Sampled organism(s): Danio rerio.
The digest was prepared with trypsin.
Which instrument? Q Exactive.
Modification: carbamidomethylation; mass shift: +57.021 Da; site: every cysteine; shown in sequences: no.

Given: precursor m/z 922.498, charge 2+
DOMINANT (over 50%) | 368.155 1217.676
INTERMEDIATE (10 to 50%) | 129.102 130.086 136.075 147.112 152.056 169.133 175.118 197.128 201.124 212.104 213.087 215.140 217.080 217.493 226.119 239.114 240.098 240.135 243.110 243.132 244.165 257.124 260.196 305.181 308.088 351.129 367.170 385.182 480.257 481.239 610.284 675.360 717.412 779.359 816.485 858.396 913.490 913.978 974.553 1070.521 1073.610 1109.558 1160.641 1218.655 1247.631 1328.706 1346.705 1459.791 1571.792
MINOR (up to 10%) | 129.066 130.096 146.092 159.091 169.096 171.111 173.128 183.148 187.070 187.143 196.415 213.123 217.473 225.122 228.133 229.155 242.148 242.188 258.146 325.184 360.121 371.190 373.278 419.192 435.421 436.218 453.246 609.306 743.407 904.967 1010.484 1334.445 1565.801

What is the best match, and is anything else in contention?
QQQLEGSVSAVQSELLK (prob. 90%)

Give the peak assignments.
147.112 (y1), 260.196 (y2), 373.278 (y3), 717.412 (y6), 816.485 (y7), 974.553 (y9), 1073.610 (y10), 1160.641 (y11), 1217.676 (y12), 1346.705 (y13), 1459.791 (y14), 257.124 (b2), 385.182 (b3), 129.102 (y1-H2O), 130.086 (y1-NH3), 242.188 (y2-H2O), 1328.706 (y13-H2O), 239.114 (b2-H2O), 240.098 (b2-NH3), 367.170 (b3-H2O), 368.155 (b3-NH3), 480.257 (b4-H2O), 481.239 (b4-NH3), 609.306 (b5-H2O), 610.284 (b5-NH3), 1010.484 (b10-H2O), 1109.558 (b11-H2O), 913.490 (p-H2O++), 913.978 (p-NH3++), 171.111 (internal-AV), 187.070 (internal-EG), 215.140 (internal-LE-CO), 217.080 (internal-SE), 225.122 (internal-LE-H2O), 228.133 (internal-VQ), 240.135 (internal-VSA-H2O), 242.148 (internal-QL), 243.132 (internal-LE), 258.146 (internal-VSA), 371.190 (internal-QLE)

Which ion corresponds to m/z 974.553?
m/z 974.553 = y9; the last 9 residues (SAVQSELLK), charge 1+.

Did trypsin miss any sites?
Missed sites: 0.